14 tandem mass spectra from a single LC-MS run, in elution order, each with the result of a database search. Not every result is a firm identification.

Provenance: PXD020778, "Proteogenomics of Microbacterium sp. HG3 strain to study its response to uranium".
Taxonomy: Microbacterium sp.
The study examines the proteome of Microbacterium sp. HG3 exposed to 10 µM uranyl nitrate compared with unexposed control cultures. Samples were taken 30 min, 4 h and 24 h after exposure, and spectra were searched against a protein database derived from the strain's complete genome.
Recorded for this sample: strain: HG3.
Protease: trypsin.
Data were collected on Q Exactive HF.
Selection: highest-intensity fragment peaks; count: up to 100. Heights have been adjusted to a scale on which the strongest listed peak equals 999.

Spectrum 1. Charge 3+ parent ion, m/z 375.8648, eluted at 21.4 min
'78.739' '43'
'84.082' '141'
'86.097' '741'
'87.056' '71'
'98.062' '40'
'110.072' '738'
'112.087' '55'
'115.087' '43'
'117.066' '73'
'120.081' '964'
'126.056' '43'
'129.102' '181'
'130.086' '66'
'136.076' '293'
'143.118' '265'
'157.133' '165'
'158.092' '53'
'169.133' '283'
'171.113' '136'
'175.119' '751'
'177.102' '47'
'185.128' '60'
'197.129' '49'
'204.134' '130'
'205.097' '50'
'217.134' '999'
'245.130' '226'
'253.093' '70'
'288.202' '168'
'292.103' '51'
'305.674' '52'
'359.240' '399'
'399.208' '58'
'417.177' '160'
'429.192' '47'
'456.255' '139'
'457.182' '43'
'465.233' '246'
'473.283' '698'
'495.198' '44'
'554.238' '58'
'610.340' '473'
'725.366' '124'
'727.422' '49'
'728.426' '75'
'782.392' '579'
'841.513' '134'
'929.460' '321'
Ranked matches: {"VPFGDHNALR": "99%"}
Modifications: none
Monoisotopic mass: 1124.5727 Da
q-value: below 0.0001
Annotated peaks: {"imm L/I": 86.097, "imm N": 87.056, "imm H": 110.072, "imm R-NH3": 112.087, "imm F": 120.081, "internal AL-CO": 157.133, "y1-NH3": 158.092, "a2": 169.133, "y1": 175.119, "internal FG-CO": 177.102, "internal AL": 185.128, "b2": 197.129, "internal FG": 205.097, "internal PF-CO": 217.134, "internal PF": 245.130, "internal DH": 253.093, "y2": 288.202, "y5^2+": 305.674, "y3": 359.240, "internal PFGD": 417.177, "y4-NH3": 456.255, "internal FGDH": 457.182, "y8^2+": 465.233, "y4": 473.283, "internal PFGDH": 554.238, "y5": 610.340, "y6": 725.366, "y7": 782.392, "y8": 929.460}

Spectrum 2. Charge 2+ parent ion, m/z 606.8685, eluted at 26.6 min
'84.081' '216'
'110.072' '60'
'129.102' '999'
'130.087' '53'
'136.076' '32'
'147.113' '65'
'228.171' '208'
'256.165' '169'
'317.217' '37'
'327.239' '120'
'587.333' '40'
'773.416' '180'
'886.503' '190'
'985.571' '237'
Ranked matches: {"VKVLGNGDIAVK": "90%"}
Modifications: none
Monoisotopic mass: 1211.7238 Da
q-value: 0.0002
Annotated peaks: {"imm K-NH3": 84.081, "y1-H2O": 129.102, "y1-NH3": 130.087, "y1": 147.113, "b2": 228.171, "y3": 317.217, "b3": 327.239, "y8": 773.416, "y9": 886.503, "y10": 985.571}

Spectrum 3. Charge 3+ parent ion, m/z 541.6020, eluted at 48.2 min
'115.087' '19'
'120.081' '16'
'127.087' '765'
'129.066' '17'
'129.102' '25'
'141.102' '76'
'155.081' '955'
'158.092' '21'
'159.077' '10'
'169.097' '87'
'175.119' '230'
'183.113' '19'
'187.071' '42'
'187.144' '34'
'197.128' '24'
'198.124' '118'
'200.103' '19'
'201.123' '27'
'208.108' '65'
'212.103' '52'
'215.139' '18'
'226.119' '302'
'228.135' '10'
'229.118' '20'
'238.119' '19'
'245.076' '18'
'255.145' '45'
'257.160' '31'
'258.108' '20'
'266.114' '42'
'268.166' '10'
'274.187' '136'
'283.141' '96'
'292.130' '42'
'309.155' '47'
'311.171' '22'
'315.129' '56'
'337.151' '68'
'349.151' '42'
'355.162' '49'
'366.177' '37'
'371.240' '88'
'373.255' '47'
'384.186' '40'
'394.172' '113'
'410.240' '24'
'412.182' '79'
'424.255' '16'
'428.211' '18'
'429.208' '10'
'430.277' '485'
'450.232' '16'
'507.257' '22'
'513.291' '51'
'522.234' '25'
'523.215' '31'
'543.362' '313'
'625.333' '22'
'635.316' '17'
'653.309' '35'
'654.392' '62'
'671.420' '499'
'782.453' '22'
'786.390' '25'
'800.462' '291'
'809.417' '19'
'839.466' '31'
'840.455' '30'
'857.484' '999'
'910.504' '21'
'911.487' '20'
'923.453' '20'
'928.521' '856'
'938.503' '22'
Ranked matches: {"LDELTQHWNDPVR": "90%"}
Modifications: none
Monoisotopic mass: 1621.7849 Da
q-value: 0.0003
Annotated peaks: {"y1-NH3": 158.092, "y1": 175.119, "a2": 201.123, "b2": 229.118, "y2-NH3": 257.160, "y2": 274.187, "y3": 371.240, "y6": 786.390, "y7": 923.453}

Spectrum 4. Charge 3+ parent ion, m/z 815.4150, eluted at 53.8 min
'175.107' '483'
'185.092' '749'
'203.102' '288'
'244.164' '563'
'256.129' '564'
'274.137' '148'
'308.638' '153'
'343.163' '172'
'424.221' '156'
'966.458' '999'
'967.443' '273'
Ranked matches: {"TTASVDAALTSPLHLPHDAAAC(+57.02)PK": "60%"}
Annotated peaks: {"a2": 175.107, "b2-H2O": 185.092, "b2": 203.102, "y2": 244.164, "b3-H2O": 256.129, "b3": 274.137, "b4-H2O": 343.163, "y9": 966.458}

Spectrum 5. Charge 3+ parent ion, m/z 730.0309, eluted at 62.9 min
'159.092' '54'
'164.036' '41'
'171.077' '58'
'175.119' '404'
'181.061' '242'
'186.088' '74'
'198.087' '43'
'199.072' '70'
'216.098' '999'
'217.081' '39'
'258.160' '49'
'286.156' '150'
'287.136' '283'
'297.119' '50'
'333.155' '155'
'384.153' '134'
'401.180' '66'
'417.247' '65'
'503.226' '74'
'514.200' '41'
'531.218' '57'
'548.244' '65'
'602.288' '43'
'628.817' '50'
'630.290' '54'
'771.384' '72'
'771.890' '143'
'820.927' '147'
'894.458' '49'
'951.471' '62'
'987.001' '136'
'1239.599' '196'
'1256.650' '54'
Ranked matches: {"SQANFVWVPSGDRTPELER": "90%"}
Modifications: none
Monoisotopic mass: 2187.0709 Da
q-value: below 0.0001
Annotated peaks: {"imm W": 159.092, "y1": 175.119, "internal AN": 186.088, "b2-H2O": 198.087, "b2-NH3": 199.072, "b2": 216.098, "y2-H2O": 286.156, "b3": 287.136, "internal ANF": 333.155, "b4-NH3": 384.153, "b4": 401.180, "y3": 417.247, "b5-NH3": 531.218, "b5": 548.244, "y11^2+": 628.817, "b6-NH3": 630.290, "y13^2+": 771.384, "y14^2+": 820.927, "y15^2+": 894.458, "y16^2+": 951.471, "y17^2+": 987.001, "y11-NH3": 1239.599}

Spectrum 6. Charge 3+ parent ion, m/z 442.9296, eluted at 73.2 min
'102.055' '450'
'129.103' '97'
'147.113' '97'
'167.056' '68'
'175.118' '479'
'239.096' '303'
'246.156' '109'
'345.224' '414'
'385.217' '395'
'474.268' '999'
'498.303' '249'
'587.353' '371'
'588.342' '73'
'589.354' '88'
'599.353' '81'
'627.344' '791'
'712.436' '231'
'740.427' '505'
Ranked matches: {"RLDLELLEVAR": "99%"}
Modifications: none
Monoisotopic mass: 1325.7667 Da
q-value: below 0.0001
Annotated peaks: {"imm E": 102.055, "y1": 175.118, "y2": 246.156, "y3": 345.224, "b3": 385.217, "y4": 474.268, "b4": 498.303, "y5": 587.353, "a5": 599.353, "b5": 627.344, "a6": 712.436, "b6": 740.427}

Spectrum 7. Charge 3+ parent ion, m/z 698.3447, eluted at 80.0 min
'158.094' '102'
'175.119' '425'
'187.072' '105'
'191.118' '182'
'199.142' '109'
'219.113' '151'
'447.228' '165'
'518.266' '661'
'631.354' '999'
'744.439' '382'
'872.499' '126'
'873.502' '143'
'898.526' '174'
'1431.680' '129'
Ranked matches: {"FAGSVTVDEDAEQIIANGTR": "90%"}
Modifications: none
Monoisotopic mass: 2092.0073 Da
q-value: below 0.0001
Annotated peaks: {"y1-NH3": 158.094, "y1": 175.119, "internal DA": 187.072, "a2": 191.118, "b2": 219.113, "y4": 447.228, "y5": 518.266, "y6": 631.354, "y7": 744.439, "y8": 872.499, "y13": 1431.680}

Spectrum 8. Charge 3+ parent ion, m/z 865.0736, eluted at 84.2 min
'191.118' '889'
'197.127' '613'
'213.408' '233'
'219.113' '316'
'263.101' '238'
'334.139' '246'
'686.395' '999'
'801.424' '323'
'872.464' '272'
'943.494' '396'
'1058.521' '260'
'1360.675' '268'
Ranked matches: {"AFDPVYEGGRDWAADAADGAAQALR": "90%"}
Modifications: none
Monoisotopic mass: 2592.1993 Da
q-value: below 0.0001
Annotated peaks: {"a2": 191.118, "internal PV": 197.127, "b2": 219.113, "internal FD": 263.101, "b3": 334.139, "y7": 686.395, "y8": 801.424, "y9": 872.464, "y10": 943.494, "y11": 1058.521}

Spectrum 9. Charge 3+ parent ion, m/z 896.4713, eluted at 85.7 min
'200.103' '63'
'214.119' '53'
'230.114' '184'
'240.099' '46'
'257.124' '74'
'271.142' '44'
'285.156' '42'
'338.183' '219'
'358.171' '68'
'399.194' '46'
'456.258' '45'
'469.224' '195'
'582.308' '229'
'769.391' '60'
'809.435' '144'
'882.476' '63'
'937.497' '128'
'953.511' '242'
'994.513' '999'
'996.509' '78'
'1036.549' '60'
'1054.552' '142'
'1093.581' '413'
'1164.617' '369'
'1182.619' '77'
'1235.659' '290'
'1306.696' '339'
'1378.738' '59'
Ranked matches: {"LDARPTDLATQQAAAAVGQNILMYR": "99%"}
Modifications: none
Monoisotopic mass: 2686.3861 Da
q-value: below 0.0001
Annotated peaks: {"internal QA": 200.103, "internal AAA": 214.119, "internal TQ": 230.114, "internal QQ": 257.124, "internal QAA": 271.142, "internal VGQ": 285.156, "y2": 338.183, "internal TQQ": 358.171, "b4": 456.258, "y3": 469.224, "y4": 582.308, "b7": 769.391, "y6": 809.435, "b8": 882.476, "y7": 937.497, "b9": 953.511, "y8": 994.513, "b10-H2O": 1036.549, "b10": 1054.552, "y9": 1093.581, "y10": 1164.617, "b11": 1182.619, "y11": 1235.659, "y12": 1306.696}

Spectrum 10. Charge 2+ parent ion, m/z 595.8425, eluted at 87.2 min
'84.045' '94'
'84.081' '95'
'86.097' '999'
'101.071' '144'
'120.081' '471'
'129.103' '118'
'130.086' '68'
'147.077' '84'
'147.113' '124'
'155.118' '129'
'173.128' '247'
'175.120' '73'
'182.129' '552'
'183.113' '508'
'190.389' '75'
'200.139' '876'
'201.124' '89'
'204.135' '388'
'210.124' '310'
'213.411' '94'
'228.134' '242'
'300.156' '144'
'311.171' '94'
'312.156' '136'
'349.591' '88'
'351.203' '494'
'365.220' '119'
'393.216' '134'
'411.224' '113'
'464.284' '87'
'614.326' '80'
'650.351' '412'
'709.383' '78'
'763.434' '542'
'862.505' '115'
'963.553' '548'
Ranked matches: {"QVTVLGEIFGK": "99%"}
Modifications: none
Monoisotopic mass: 1189.6707 Da
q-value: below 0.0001
Annotated peaks: {"imm E-H2O": 84.045, "imm K-NH3": 84.081, "imm L/I": 86.097, "a1": 101.071, "imm F": 120.081, "y1-H2O": 129.103, "y1-NH3": 130.086, "y1": 147.113, "internal VT-CO": 173.128, "internal VT-H2O": 183.113, "a2": 200.139, "internal VT": 201.124, "y2": 204.135, "b2-H2O": 210.124, "b2": 228.134, "internal LGE": 300.156, "b3-H2O": 311.171, "b3-NH3": 312.156, "y3": 351.203, "b4-NH3": 411.224, "y4": 464.284, "y6": 650.351, "b7-H2O": 709.383, "y7": 763.434, "y8": 862.505, "y9": 963.553}

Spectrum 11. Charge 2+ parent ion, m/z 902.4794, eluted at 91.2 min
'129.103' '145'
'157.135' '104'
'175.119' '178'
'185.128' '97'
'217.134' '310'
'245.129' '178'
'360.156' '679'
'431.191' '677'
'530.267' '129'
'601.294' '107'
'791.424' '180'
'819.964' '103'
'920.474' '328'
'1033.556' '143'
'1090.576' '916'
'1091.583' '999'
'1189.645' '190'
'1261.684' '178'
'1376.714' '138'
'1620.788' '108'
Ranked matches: {"ALPFDAVGIEAETTTLR": "90%"}
Modifications: none
Monoisotopic mass: 1802.9414 Da
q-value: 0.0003
Annotated peaks: {"a2": 157.135, "y1": 175.119, "b2": 185.128, "internal PFD": 360.156, "internal PFDA": 431.191, "y7": 791.424, "y8": 920.474, "y9": 1033.556, "y10": 1090.576, "y10 13C": 1091.583, "y11": 1189.645}

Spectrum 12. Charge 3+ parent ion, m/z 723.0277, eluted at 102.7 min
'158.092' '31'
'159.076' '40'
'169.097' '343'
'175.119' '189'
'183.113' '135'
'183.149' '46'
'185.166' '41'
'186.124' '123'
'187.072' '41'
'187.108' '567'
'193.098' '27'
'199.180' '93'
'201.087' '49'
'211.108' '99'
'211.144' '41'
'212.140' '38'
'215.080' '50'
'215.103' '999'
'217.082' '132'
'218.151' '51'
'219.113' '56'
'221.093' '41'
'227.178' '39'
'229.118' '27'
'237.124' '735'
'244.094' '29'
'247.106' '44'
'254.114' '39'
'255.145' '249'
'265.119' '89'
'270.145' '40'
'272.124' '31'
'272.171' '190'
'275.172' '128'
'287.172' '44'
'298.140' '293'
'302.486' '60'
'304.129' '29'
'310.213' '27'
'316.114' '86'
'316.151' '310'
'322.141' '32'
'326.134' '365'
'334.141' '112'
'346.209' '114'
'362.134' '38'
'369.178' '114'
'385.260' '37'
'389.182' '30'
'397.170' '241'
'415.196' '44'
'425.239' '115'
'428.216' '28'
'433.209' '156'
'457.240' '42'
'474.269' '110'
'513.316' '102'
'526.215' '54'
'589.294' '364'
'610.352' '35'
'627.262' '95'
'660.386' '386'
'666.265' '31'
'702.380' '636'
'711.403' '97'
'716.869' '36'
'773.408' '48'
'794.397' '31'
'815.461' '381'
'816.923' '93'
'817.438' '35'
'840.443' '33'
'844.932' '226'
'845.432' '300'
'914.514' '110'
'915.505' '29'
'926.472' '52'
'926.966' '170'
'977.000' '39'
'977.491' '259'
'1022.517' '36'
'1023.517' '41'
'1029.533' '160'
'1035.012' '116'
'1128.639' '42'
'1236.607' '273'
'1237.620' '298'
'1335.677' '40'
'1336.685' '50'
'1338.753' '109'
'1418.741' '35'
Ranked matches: {"VDTYGSLEELERDFGALPR": "90%"}
Modifications: none
Monoisotopic mass: 2166.0593 Da
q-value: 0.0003
Annotated peaks: {"y1-NH3": 158.092, "y1": 175.119, "a2": 187.108, "b2": 215.103, "y2-NH3": 255.145, "y2": 272.171, "b3-H2O": 298.140, "internal TYG-H2O": 304.129, "b3": 316.151, "internal TYG": 322.141, "y3": 385.260, "y5": 513.316, "y6": 660.386, "y15^2+": 844.932, "y15^2+ 13C": 845.432, "y16^2+": 926.472, "y17^2+": 977.000}

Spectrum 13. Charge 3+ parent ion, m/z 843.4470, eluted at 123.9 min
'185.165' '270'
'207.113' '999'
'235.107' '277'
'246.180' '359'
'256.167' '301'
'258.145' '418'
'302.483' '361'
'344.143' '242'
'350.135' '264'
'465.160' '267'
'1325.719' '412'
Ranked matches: {"AVSFDDIVAALTGHTDTIAEAAIVK": "60%"}
Annotated peaks: {"y2": 246.180, "internal AAL": 256.167, "b3": 258.145, "internal DDI": 344.143, "internal SFD": 350.135, "internal SFDD": 465.160, "y13": 1325.719}

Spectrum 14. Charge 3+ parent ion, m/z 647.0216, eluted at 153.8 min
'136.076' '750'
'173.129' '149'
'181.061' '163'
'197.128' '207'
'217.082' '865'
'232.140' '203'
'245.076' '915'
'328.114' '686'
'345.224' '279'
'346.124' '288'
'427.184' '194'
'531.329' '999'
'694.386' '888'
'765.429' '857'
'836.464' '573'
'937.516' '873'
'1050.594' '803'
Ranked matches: {"LGPGGLGAARDAVWTLTQR": "60%"}
Annotated peaks: {"b9": 694.386, "y16^2+": 836.464}